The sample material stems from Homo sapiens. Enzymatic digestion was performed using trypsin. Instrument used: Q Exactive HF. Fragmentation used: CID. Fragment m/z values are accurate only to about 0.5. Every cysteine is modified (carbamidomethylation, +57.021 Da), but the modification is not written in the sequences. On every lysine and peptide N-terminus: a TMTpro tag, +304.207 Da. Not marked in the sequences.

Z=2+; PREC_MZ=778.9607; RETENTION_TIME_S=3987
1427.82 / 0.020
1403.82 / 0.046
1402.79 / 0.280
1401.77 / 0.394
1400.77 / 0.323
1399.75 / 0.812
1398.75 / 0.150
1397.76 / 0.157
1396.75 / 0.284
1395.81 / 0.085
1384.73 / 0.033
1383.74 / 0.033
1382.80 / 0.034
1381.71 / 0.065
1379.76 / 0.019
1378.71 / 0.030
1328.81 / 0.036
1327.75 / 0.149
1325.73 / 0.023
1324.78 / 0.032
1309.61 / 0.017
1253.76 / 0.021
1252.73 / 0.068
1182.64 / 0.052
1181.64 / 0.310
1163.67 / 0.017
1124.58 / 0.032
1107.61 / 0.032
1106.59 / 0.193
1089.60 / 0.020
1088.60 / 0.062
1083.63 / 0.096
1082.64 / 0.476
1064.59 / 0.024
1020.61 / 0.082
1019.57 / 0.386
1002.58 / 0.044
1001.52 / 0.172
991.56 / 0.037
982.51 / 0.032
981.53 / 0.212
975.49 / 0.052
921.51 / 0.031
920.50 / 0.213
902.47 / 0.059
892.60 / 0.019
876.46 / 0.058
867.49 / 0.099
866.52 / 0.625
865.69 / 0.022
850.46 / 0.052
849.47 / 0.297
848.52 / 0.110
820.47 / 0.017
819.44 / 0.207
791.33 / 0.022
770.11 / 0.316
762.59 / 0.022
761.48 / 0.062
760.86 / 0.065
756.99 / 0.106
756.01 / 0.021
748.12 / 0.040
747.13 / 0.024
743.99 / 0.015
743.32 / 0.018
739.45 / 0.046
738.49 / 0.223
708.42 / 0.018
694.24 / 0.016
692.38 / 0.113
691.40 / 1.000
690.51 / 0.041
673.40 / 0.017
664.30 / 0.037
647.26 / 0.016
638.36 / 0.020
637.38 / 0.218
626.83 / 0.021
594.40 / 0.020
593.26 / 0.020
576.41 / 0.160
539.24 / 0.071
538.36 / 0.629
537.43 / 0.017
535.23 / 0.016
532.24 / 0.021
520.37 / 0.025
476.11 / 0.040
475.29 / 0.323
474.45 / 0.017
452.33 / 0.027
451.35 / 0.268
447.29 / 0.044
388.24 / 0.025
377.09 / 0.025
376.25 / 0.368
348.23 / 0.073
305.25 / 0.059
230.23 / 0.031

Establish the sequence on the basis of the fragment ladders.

The neutral mass is 1555.907 Da for the 2+ precursor at m/z 778.9607.

y series, read from the C-terminus, beginning at water plus a proton (19.018):
y1 451.35: +432.33 = K(+304.21)
y2 538.36: +87.01 = S
y3 637.38: +99.02 = V
y4 738.49: +101.11 = T
y5 866.52: +128.03 = Q
y6 981.53: +115.01 = D
y7 1082.64: +101.11 = T
y8 1181.64: +99.00 = V
MH+ minus the last y ion: 375.27 = A with the terminal +304.21

From the N-terminus, the b series, with one proton (1.007) as its origin:
b1 376.25: +375.24 = A with the terminal +304.21
b2 475.29: +99.04 = V
b3 576.41: +101.12 = T
b4 691.40: +114.99 = D
b5 819.44: +128.04 = Q
b6 920.50: +101.06 = T
b7 1019.57: +99.07 = V
b8 1106.59: +87.02 = S
MH+ minus water minus the last b ion: 432.31 = K(+304.21)

The assignment is AVTDQTVSK, and calculation gives its mass as 1555.907 Da.

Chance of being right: 99%
Interpreted peaks:
m/z 451.35: y1
m/z 538.36: y2
m/z 637.38: y3
m/z 738.49: y4
m/z 866.52: y5
m/z 981.53: y6
m/z 1082.64: y7
m/z 1181.64: y8
m/z 376.25: b1
m/z 475.29: b2
m/z 576.41: b3
m/z 691.40: b4
m/z 819.44: b5
m/z 920.50: b6
m/z 1019.57: b7
m/z 1106.59: b8
m/z 520.37: y2-H2O
m/z 848.52: y5-H2O
m/z 849.47: y5-NH3
m/z 1064.59: y7-H2O
m/z 1163.67: y8-H2O
m/z 673.40: b4-H2O
m/z 902.47: b6-H2O
m/z 1001.52: b7-H2O
m/z 1088.60: b8-H2O
m/z 348.23: a1
m/z 447.29: a2
m/z 991.56: a7
m/z 770.11: precursor-H2O^2
m/z 377.09: b1 13C
m/z 452.33: y1 13C
m/z 476.11: b2 13C
m/z 539.24: y2 13C
m/z 638.36: y3 13C
m/z 692.38: b4 13C
m/z 739.45: y4 13C
m/z 820.47: b5 13C
m/z 850.46: y5-NH3 13C
m/z 867.49: y5 13C
m/z 921.51: b6 13C
m/z 982.51: y6 13C
m/z 1020.61: b7 13C
m/z 1083.63: y7 13C
m/z 1107.61: b8 13C
m/z 1182.64: y8 13C